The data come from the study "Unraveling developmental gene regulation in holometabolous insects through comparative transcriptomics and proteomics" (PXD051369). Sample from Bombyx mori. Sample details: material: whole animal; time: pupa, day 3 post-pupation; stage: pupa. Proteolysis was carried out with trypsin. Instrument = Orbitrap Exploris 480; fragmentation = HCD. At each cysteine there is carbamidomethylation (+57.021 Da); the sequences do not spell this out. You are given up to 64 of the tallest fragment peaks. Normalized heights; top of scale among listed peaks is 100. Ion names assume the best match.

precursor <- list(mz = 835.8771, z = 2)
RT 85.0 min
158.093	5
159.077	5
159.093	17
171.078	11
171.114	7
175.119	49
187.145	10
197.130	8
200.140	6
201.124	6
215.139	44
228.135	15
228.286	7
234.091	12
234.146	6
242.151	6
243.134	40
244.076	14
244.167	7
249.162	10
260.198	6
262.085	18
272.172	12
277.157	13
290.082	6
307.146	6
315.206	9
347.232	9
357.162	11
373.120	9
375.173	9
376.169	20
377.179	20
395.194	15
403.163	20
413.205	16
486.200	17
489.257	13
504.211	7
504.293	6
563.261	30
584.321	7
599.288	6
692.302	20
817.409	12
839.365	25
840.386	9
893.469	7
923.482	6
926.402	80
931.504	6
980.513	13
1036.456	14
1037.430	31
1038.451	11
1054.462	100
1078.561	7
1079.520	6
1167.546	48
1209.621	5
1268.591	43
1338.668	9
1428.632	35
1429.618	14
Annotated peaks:
y1 +R	175.119
y3 +SD	377.179
y4 +W	563.261
y5 +E	692.302
y6 +F	839.365
y7 +S	926.402
y8 +Q	1054.462
y9 +I	1167.546
y10 +T	1268.591
y11 +C	1428.632
b2 +LE	243.134
b3 +C	403.163
b4 +T	504.211
y1-NH3	158.093
y8-H2O	1036.456
y8-NH3	1037.430
b4-H2O	486.200
b5-H2O	599.288
a2	215.139
a3	375.173
int(CT-CO)	234.091
int(IQ)	242.151
int(CT-H2O)	244.076
int(CT)	262.085
int(EC)	290.082
imm(W)	159.093
Ranking: {"LECTIQSFEWSDR": "99%"}
Mods: only the fixed ones
Monoisotopic mass: 1669.7406 Da
Precursor mass error: -0.6 ppm
Cleavages seen: 10 of 12
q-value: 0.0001
Source protein: Protein FAM98A (A0A8R2R9G0)
Residues: 225-237
Protein's organism: Bombyx mori
Stretches of unproven order: L1-E2, S11-D12